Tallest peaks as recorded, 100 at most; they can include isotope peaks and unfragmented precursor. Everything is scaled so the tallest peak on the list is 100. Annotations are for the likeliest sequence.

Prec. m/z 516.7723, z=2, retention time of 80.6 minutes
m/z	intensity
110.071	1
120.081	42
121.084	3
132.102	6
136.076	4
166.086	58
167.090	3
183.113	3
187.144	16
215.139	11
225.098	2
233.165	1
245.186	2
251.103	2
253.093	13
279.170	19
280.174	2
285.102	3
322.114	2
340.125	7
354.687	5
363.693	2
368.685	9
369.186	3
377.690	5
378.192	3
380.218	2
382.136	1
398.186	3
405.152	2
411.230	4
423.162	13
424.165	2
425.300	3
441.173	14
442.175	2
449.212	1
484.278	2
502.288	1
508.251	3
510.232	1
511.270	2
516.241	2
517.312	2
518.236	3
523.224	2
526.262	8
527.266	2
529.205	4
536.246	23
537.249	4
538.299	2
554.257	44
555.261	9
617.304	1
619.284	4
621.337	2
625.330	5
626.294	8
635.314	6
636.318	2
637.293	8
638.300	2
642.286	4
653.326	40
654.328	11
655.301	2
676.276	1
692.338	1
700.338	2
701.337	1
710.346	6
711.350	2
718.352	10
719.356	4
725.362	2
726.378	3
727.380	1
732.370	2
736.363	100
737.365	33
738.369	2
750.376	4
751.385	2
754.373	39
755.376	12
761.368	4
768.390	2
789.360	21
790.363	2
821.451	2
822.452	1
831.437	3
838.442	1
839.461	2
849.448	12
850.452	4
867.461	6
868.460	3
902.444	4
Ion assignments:
166.086 y1 +F
279.170 y2 +L
380.218 y3 +T
253.093 b2 +DH
340.125 b3 +S
441.173 b4 +T
554.257 b5 +L
653.326 b6 +V
754.373 b7 +T
377.690 b7^2
867.461 b8 +L
322.114 b3-18
423.162 b4-18
536.246 b5-18
635.314 b6-18
736.363 b7-18
368.685 b7-18^2
849.448 b8-18
225.098 a2
526.262 a5
625.330 a6
726.378 a7
839.461 a8
187.144 TL-28 internal
215.139 TL internal
110.071 imm(H)
120.081 imm(F)
121.084 imm(F) isotope
167.090 y1 isotope
280.174 y2 isotope
369.186 b7-18^2 isotope
378.192 b7^2 isotope
424.165 b4-18 isotope
442.175 b4 isotope
527.266 a5 isotope
537.249 b5-18 isotope
555.261 b5 isotope
636.318 b6-18 isotope
654.328 b6 isotope
727.380 a7 isotope
737.365 b7-18 isotope
738.369 b7-18 2nd isotope
755.376 b7 isotope
850.452 b8-18 isotope
868.460 b8 isotope
Matches:
#1 DHSTLVTLF, 0.99
PTMs: none
Calculated monoisotopic mass: 1031.5288 Da
Precursor error: +1.2 ppm
Explained intensity: 78%
Bond coverage: 7 of 8
Observed mass: 1031.530 Da

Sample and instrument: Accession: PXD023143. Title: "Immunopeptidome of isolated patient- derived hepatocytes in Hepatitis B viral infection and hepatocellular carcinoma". The biological source of the sample is Homo sapiens. Protease: none. Spectra were recorded on Orbitrap Fusion Lumos using HCD fragmentation.